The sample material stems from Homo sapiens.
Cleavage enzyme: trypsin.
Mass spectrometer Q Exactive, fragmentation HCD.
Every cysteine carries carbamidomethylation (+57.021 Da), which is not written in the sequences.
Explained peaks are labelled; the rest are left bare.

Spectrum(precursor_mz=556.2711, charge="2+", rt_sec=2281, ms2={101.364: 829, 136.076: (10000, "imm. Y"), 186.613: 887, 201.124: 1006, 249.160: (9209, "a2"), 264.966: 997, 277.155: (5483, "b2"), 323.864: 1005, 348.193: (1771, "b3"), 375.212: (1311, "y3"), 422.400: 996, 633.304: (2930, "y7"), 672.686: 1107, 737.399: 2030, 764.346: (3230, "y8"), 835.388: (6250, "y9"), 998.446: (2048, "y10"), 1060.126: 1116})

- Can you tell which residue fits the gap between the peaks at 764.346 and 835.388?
  The gap equals 71.042 and corresponds to alanine (A), which has a residue mass of 71.037.

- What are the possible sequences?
  IYAMGGGSYGK[+8.0142], probability 0.99